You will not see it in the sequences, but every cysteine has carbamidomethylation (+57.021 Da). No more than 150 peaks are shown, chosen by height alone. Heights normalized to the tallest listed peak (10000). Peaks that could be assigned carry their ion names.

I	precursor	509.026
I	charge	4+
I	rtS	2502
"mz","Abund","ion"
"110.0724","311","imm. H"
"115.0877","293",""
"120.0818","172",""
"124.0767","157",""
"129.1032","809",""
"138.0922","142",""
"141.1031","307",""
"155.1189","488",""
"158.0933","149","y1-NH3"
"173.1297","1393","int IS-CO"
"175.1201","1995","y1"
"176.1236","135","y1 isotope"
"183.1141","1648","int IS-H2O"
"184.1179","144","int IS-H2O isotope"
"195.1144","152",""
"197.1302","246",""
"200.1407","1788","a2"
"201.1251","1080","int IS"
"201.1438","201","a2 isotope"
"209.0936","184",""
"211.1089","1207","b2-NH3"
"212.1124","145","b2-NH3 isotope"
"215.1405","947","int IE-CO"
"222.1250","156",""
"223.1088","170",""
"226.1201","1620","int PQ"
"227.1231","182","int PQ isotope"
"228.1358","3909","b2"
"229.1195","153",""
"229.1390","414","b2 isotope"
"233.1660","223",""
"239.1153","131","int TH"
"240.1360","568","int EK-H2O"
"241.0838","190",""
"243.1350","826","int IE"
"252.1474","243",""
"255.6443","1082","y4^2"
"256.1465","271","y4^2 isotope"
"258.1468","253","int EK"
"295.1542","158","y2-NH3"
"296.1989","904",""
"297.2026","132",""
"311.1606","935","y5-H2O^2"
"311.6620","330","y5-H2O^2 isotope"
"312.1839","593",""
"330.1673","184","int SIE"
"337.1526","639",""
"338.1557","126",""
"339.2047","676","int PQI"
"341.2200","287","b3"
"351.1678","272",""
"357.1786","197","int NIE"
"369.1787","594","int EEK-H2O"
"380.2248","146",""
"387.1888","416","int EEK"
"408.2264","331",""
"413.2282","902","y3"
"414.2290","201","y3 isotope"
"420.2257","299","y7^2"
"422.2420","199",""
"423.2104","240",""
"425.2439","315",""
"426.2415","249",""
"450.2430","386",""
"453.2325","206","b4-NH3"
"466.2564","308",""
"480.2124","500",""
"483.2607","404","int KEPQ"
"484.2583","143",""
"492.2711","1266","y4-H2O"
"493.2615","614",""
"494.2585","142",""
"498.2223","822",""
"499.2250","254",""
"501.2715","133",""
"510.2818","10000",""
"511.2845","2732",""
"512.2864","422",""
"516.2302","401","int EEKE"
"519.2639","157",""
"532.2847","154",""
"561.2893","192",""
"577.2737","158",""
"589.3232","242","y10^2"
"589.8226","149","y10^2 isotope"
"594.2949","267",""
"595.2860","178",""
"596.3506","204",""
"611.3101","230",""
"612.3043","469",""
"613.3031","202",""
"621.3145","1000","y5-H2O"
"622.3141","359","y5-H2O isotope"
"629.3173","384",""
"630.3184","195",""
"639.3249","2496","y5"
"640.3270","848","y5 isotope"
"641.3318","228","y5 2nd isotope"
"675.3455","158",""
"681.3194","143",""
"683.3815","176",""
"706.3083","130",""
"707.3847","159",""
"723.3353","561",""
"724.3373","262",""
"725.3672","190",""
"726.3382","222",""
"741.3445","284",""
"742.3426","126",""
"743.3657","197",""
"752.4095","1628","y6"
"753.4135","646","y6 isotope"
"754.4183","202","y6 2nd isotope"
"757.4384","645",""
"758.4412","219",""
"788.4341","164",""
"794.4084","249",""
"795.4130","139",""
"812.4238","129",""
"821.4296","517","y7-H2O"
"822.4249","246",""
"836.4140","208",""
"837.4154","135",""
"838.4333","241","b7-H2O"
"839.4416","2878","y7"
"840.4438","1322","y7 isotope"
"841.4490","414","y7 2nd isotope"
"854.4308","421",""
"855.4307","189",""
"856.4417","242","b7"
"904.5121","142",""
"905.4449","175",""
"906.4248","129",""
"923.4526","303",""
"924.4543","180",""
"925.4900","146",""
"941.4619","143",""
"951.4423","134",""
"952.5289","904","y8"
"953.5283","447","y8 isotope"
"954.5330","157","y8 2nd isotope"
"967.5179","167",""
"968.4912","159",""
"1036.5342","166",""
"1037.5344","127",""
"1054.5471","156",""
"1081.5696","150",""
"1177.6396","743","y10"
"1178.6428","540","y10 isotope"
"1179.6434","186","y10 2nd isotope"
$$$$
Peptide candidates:
1. INIEEKEPQISIEPTHR (prob. 99%)
Modified residues: none; Monoisotopic mass: 2032.0589 Da; Bonds covered: 10 of 16; Taxon: Homo sapiens; Observed mass: 2032.075 Da; Order not fixed by the main ion series: I1-N2, E4-E7, P8-Q9, T15-H16

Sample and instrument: Sample source (organism): Homo sapiens. MS2 fragmentation method: HCD.